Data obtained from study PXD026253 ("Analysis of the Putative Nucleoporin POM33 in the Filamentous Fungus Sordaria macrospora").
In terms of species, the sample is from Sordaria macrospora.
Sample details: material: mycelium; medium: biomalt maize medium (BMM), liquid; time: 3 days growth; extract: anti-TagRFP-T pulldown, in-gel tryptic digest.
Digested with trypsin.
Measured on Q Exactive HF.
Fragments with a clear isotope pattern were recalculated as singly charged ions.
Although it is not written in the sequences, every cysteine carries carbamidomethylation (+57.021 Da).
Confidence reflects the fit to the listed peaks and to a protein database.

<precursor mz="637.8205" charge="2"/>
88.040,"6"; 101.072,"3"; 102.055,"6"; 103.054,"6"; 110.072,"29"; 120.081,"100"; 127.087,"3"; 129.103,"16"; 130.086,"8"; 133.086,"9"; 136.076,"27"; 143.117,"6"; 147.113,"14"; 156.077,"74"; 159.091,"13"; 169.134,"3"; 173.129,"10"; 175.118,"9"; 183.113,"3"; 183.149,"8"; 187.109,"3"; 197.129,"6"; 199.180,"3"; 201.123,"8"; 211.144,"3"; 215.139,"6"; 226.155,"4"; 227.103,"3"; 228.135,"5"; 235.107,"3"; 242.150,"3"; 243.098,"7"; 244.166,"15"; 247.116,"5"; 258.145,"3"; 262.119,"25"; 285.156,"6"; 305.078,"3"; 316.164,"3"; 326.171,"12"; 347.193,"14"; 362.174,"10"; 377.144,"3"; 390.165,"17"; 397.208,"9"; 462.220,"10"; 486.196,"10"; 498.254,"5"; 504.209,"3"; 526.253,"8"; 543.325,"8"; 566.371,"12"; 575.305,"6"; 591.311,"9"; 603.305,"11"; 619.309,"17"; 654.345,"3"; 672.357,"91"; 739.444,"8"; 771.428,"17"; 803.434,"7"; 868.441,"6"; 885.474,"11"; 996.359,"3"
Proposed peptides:
1. [Formyl]-VDFNVPLDAEK, probable, 90%
Modified residues: formylation on the N-terminus
Formula: C57H87N13O20
Theoretical neutral mass: 1273.6190 Da
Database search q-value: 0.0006
Protein: Phosphoglycerate kinase (SMACR_03048, A0A8S8ZW14)
Residues: 23-33
Organism: Sordaria macrospora
Neutral mass: 1273.626 Da
Stretches of unproven order: V1-D2, A9-E10
Peak identities: 120.081 imm F, 672.357 y6, 262.119 FN internal, 390.165 b3, 771.428 y7, 129.103 y1-H2O, 347.193 y3, 147.113 y1, 326.171 PLD internal, 885.474 y8, 486.196 b4-H2O, 462.220 y4, 362.174 a3, 397.208 PLDA internal, 130.086 y1-NH3, 183.149 PL-CO internal, 526.253 PLDAE internal, 243.098 b2, 868.441 y8-NH3, 197.129 VP internal, 575.305 y5, 88.040 imm D, 102.055 imm E, 211.144 PL internal, 504.209 b4, 258.145 y2-H2O, 169.134 VP-CO internal, 654.345 y6-H2O, 377.144 DFN internal